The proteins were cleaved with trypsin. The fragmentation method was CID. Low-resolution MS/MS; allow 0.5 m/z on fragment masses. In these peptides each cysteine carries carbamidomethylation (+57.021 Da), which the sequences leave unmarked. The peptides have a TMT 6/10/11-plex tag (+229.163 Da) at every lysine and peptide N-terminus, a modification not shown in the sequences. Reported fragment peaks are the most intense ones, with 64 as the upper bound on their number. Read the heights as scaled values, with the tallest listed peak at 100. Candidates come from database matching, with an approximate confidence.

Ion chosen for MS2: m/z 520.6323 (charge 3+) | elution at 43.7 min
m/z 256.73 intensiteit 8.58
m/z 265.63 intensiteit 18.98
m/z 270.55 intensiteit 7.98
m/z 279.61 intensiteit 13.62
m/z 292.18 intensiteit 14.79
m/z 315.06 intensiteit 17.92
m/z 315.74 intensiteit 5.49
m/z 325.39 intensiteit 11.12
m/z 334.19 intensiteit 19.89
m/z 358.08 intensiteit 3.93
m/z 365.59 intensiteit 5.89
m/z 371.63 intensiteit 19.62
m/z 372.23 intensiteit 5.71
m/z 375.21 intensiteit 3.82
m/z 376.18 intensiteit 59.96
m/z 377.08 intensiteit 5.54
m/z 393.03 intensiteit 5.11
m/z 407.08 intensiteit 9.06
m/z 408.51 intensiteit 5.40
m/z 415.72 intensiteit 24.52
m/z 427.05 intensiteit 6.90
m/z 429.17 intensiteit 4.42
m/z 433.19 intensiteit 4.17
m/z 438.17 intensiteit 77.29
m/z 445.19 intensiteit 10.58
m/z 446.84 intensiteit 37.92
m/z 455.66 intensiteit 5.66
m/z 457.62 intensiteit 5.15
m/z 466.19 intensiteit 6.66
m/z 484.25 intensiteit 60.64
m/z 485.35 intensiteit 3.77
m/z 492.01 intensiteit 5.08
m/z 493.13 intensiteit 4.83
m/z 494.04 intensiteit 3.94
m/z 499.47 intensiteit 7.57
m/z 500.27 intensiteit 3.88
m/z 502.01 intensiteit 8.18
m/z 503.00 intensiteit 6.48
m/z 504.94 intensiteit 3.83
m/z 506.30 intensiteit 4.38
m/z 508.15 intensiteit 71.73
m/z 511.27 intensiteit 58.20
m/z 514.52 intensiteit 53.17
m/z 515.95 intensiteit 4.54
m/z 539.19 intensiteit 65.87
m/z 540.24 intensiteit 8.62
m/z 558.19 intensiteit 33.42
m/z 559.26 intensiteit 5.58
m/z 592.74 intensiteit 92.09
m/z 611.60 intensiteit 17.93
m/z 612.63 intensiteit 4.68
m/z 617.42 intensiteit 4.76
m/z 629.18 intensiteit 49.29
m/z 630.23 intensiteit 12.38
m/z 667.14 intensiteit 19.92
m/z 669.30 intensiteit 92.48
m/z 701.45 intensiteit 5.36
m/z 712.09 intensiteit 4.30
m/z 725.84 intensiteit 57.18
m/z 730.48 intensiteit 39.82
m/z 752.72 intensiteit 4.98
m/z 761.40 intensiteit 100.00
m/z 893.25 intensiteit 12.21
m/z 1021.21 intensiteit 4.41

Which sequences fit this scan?
1) AQSLTYQYK [secure]

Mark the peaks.
376.18 y(1)+ +K
539.19 y(2)+ +Y
667.14 y(3)+ +Q
334.19 y(3)++
415.72 y(4)++ +Y
466.19 y(5)++ +T
429.17 b(2)+ +AQ
629.18 b(4)+ +SL
315.06 b(4)++
730.48 b(5)+ +T
365.59 b(5)++
893.25 b(6)+ +Y
511.27 b(7)++ +Q
592.74 b(8)++ +Y
438.17 b(6)-H2O++
514.52 precursor-H2O+++
377.08 y(1)+ isotope
540.24 y(2)+ isotope

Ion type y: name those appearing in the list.
y1, y2, y3, y4 and y5.

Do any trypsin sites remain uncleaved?
Zero missed sites.

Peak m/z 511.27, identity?
The peak at m/z 511.27 is the ion b(7)++, which here means the first 7 residues (AQSLTYQ), charge 2+.

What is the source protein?
Elongator complex protein 6 (Elp6, Q8BK75), residues 240 to 248.